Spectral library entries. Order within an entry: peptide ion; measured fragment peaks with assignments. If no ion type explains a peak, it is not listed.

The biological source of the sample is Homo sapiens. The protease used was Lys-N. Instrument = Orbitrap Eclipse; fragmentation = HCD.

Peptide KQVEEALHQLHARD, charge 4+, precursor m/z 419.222
BEGIN PEAKS
438.723[999] [y7++]
739.376[596] [y6]
498.243[431] [y4]
495.266[383] [y8++]
361.183[373] [y3]
611.322[338] [y5]
120.080[271] [b2-H2O++]
485.268[245] [b4]
650.826[207] [y11-H2O++]
595.309[195] [y10++]
339.207[191] [b3-NH3]
292.820[175] [y7+++]
685.353[146] [b6]
414.973[127] [precursor-NH3++++]
END PEAKS
Est. probability: 99%

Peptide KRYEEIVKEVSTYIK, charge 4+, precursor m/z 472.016
BEGIN PEAKS
129.102[999] [y1-H2O]
136.075[651] [Y immonium]
611.338[526] [y5]
147.113[387] [y1]
345.165[235] [b5-NH3++]
130.087[231] [y1-NH3]
588.325[231] [b9++]
410.221[185] [b6++]
918.503[184] [b7]
802.401[183] [b6-NH3]
467.763[172] [precursor-NH3++++]
423.256[143] [y3]
706.344[139] [b5]
484.281[135] [y8++]
END PEAKS
Est. probability: 99%

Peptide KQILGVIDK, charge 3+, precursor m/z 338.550
BEGIN PEAKS
129.102[999] [y1-H2O]
262.139[937] [y2]
370.245[853] [b3]
375.222[793] [y3]
531.304[587] [y5]
540.346[413] [b5]
END PEAKS
Est. probability: 99%

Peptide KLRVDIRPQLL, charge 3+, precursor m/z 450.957
BEGIN PEAKS
545.329[999] [b9-NH3++]
553.846[933] [b9++]
612.384[923] [b5]
611.884[883] [y10++]
132.102[598] [y1]
601.871[312] [b10-NH3++]
595.354[276] [b5-NH3]
489.804[226] [b8++]
610.386[206] [b10++]
603.370[198] [y10-NH3++]
445.613[195] [precursor-NH3+++ isotope]
445.280[175] [precursor-NH3+++]
432.774[162] [b7-NH3++]
441.286[131] [b7++]
245.187[123] [y2]
495.308[120] [int IRPQ]
484.288[118] [int LRVD]
739.492[89] [y6]
END PEAKS
Est. probability: 99%